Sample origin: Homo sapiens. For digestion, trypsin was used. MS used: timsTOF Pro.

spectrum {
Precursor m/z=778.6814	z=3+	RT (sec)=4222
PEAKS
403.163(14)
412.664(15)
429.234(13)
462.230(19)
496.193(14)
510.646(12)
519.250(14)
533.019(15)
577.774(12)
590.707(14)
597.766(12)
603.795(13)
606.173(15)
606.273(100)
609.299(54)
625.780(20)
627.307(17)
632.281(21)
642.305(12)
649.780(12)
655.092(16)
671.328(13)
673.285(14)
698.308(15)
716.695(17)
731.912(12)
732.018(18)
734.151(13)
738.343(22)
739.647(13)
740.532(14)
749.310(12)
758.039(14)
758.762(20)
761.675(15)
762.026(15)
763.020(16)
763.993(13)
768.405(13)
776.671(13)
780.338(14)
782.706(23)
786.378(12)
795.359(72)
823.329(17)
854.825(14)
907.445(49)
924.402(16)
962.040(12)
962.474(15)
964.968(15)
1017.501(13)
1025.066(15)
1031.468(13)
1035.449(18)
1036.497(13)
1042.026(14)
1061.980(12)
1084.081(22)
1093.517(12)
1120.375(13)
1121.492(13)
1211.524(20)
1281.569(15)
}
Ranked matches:
1) AFVHW[Trp->Kynurenin]YVGEGMEEGEFSEAR (confidence 35%)
Peak labels: 462.230 [y4], 609.299 [y5], 738.343 [y6], 795.359 [y7], 924.402 [y8], 907.445 [b7], 1093.517 [b9], 1281.569 [b11], 1035.449 [y9-H2O], 627.307 [b5-H2O], 632.281 [b11-H2O++]